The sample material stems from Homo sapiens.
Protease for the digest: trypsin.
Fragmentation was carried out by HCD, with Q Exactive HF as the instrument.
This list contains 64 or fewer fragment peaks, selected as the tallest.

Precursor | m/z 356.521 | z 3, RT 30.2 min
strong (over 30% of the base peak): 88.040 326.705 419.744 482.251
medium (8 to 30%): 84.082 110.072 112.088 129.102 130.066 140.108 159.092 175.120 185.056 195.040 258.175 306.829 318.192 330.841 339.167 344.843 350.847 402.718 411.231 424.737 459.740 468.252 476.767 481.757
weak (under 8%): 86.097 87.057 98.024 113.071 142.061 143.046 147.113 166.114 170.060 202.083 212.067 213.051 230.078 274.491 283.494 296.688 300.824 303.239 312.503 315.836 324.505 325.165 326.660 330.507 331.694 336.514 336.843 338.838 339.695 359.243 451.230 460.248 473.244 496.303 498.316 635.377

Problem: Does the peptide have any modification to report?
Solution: Yes. Reportable: propionylation on K5.

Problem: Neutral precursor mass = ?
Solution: Mass (neutral) 1066.541 Da, computed as (m/z − 1.00728) × 3.

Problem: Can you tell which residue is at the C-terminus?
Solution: R (arginine).

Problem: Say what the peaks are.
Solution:
* 175.120 = y(1)
* 166.114 = y(2)++
* 258.175 = y(3)++
* 326.705 = y(4)++
* 419.744 = y(5)++
* 476.767 = y(6)++
* 230.078 = b(2)
* 498.316 = y(3)-NH3
* 635.377 = y(4)-NH3
* 318.192 = y(4)-NH3++
* 411.231 = y(5)-NH3++
* 468.252 = y(6)-NH3++
* 212.067 = b(2)-H2O
* 213.051 = b(2)-NH3
* 88.040 = a(1)
* 202.083 = a(2)
* 350.847 = parent-NH3+++
* 87.057 = Imm-N
* 110.072 = Imm-H
* 112.088 = Imm-R-NH3
* 159.092 = Imm-W

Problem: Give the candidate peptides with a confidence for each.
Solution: DNWHK(+56.03)RR
Match probability: 90%

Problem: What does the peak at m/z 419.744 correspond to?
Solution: The signal at m/z 419.744 is annotated y(5)++: the last 5 residues (WHKRR), charge 2+.

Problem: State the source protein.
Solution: Small ribosomal subunit protein eS8 (RPS8, P62241), residues 6 to 12.

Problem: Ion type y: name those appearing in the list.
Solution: y1, y2, y3, y4, y5 and y6.

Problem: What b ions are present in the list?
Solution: b2.